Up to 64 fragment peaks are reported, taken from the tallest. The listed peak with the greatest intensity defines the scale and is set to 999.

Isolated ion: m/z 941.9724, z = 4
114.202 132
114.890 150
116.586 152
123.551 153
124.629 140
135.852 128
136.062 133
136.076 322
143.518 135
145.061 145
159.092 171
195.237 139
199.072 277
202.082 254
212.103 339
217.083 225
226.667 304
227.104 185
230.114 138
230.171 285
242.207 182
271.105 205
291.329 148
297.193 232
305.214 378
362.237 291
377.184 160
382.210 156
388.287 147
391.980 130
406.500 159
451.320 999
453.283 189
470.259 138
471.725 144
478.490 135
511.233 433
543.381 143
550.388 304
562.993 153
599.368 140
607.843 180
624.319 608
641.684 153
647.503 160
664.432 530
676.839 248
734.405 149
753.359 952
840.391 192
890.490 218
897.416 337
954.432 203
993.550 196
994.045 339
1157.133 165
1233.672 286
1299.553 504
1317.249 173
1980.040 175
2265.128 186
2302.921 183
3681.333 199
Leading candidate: (+304.21)-GC(+45.99)LESGGSEEPGGIGVGEK(+304.21)DWTSDVNVK(+304.21) - 90%
PTMs: a TMTpro tag on the N-terminus, methylthio (MMTS) blocking on C2, a TMTpro tag on K19 and a TMTpro tag on K28; Formula: C142[13C]21H261N35[15N]6O55S2; Calculated mass: 3763.8855 Da; Backbone bonds with an ion: 12 of 27; Protein's organism: Homo sapiens
Fragment matches: {"159.092": "immonium W", "202.082": "internal SGG", "212.103": "internal PGG", "305.214": "intact tag", "362.237": "b1", "382.210": "internal PGGIG", "451.320": "y1", "511.233": "b2", "550.388": "y2", "624.319": "b3", "664.432": "y3", "734.405": "internal GEK(+304.21)D", "753.359": "b4", "840.391": "b5", "897.416": "b6", "954.432": "b7", "993.550": "y12++", "994.045": "y12++ iso1", "1233.672": "y18++", "1299.553": "b10"}

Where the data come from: The sample under study is from Homo sapiens. For digestion, trypsin was used. Acquisition details: instrument Orbitrap Exploris 480, fragmentation HCD.